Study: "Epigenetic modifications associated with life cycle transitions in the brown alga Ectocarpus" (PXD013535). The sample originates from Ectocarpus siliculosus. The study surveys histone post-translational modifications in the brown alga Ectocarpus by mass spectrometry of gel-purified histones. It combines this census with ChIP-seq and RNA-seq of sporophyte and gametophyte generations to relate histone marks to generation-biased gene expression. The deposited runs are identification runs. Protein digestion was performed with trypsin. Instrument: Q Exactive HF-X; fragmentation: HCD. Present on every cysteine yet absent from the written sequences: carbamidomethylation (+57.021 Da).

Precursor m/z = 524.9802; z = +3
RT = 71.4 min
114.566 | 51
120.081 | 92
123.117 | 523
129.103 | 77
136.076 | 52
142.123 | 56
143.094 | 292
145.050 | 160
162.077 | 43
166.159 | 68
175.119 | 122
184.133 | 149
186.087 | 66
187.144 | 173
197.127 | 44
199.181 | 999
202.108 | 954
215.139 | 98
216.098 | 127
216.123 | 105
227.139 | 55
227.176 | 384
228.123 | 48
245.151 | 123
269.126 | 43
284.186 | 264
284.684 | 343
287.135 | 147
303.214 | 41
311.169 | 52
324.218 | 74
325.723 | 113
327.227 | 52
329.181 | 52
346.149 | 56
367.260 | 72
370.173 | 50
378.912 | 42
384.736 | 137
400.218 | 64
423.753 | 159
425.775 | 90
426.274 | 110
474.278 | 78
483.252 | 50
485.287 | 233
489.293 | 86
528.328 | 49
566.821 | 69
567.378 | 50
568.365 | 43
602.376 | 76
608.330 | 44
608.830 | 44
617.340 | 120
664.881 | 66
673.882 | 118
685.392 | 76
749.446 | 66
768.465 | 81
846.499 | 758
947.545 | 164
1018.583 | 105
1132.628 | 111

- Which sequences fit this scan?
  LILTNATPFLWKR
Posterior probability: 0.99
Could also be: n/a

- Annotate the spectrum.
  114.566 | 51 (?)
120.081 | 92 (imm. F)
123.117 | 523 (?)
129.103 | 77 (?)
136.076 | 52 (?)
142.123 | 56 (?)
143.094 | 292 (?)
145.050 | 160 (?)
162.077 | 43 (?)
166.159 | 68 (?)
175.119 | 122 (y1)
184.133 | 149 (?)
186.087 | 66 (int NA)
187.144 | 173 (int LT-CO)
197.127 | 44 (int LT-H2O)
199.181 | 999 (a2)
202.108 | 954 (?)
215.139 | 98 (int LT)
216.098 | 127 (int TN)
216.123 | 105 (?)
227.139 | 55 (?)
227.176 | 384 (b2)
228.123 | 48 (?)
245.151 | 123 (y3^2)
269.126 | 43 (int TNA-H2O)
284.186 | 264 (?)
284.684 | 343 (?)
287.135 | 147 (int TNA)
303.214 | 41 (y2)
311.169 | 52 (int LTN-H2O)
324.218 | 74 (?)
325.723 | 113 (?)
327.227 | 52 (?)
329.181 | 52 (int LTN)
346.149 | 56 (?)
367.260 | 72 (?)
370.173 | 50 (?)
378.912 | 42 (?)
384.736 | 137 (?)
400.218 | 64 (int LTNA)
423.753 | 159 (y6^2)
425.775 | 90 (?)
426.274 | 110 (?)
474.278 | 78 (y7^2)
483.252 | 50 (?)
485.287 | 233 (?)
489.293 | 86 (y3)
528.328 | 49 (?)
566.821 | 69 (y9^2)
567.378 | 50 (?)
568.365 | 43 (?)
602.376 | 76 (y4)
608.330 | 44 (y10-H2O^2)
608.830 | 44 (y10-NH3^2)
617.340 | 120 (y10^2)
664.881 | 66 (y11-H2O^2)
673.882 | 118 (y11^2)
685.392 | 76 (?)
749.446 | 66 (y5)
768.465 | 81 (?)
846.499 | 758 (y6)
947.545 | 164 (y7)
1018.583 | 105 (y8)
1132.628 | 111 (y9)

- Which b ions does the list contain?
  b2.

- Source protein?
  Phosphatidylinositol-specific phospholipase C X domain-containing protein (Esi_0062_0033, D8LR29), residues 13 to 25.